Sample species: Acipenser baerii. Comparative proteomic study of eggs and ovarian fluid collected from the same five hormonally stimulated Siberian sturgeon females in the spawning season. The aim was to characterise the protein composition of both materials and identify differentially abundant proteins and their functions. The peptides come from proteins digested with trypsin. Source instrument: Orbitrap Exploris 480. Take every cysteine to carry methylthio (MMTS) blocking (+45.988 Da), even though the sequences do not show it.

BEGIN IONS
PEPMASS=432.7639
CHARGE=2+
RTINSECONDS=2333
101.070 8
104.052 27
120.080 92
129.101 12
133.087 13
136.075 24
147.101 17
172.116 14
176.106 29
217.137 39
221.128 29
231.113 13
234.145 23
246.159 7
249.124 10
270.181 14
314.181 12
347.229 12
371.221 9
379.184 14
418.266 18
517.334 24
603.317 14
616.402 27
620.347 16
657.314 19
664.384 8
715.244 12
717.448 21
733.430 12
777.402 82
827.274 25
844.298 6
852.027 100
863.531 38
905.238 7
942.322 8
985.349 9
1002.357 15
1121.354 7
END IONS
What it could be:
1) FTVVALSK, confident
Chemical formula: C41H69N9O11 | Monoisotopic mass: 863.5117 Da | Mass error: +1.8 ppm | Share of listed intensity explained: 33% | Backbone bonds with an ion: 6 of 7 | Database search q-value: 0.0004 | From protein: Ubiquitin carboxyl-terminal hydrolase (Uchl3, A0AAD8G973) | Precursor neutral mass: 863.513 Da
Explained peaks: 120.08 F immonium | 129.10 y1-H2O | 221.13 a2 | 231.11 b2-H2O | 234.15 y2 | 249.12 b2 | 270.18 int(VVA) | 347.23 y3 | 418.27 y4 | 517.33 y5 | 616.40 y6 | 717.45 y7